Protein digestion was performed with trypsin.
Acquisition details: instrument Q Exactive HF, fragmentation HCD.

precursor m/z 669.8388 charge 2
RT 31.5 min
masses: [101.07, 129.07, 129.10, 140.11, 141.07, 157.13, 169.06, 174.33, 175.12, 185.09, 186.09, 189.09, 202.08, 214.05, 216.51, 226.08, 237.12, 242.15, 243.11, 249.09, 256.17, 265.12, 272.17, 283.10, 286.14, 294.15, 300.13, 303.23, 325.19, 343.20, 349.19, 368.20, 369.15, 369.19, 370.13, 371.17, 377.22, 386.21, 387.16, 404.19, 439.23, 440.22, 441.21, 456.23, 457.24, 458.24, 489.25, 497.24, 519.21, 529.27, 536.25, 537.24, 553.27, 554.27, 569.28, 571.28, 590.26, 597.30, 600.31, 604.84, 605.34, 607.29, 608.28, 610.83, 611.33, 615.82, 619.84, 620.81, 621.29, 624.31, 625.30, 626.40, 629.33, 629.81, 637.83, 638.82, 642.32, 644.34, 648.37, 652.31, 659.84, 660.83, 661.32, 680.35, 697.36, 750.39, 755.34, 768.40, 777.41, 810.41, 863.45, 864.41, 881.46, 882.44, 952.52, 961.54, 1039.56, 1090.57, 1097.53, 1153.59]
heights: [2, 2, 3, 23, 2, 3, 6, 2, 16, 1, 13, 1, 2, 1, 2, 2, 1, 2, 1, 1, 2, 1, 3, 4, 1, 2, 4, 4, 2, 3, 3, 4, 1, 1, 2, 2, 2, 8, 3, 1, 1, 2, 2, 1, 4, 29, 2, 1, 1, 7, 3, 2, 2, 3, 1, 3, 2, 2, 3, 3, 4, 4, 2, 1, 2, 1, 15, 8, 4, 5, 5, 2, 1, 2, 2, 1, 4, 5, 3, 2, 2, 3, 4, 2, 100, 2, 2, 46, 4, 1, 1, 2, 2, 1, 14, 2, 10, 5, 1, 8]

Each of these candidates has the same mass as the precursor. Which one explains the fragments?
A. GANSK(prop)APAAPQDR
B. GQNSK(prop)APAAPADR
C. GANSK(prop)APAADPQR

B fits best. b and y ions matched: 3 for A, 17 for B and 3 for C.

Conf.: 0.90
Ions assigned: Q immonium 101.07, b2-NH3 169.06, y1 175.12, b2 186.09, internal-NS 202.08, internal-QN 243.11, internal-K(prop)A 256.17, b3-NH3 283.10, b3 300.13, internal-SK(prop)A-H2O 325.19, internal-SK(prop)A 343.20, y7²⁺ 349.19, internal-NSK(prop)-H2O 368.20, b4-NH3 370.13, internal-NSK(prop) 386.21, b4 387.16, y4-NH3 441.21, internal-NSK(prop)A 457.24, y4 458.24, y5 529.27, b5-H2O 553.27, b5 571.28, y6 600.31, b6-H2O 624.31, b6-NH3 625.30, b6 642.32, precursor-H2O²⁺ 660.83, y7 697.36, y8-H2O 750.39, y8 768.40, b8 810.41, b9 881.46, y9 952.52, y10 1039.56, y11 1153.59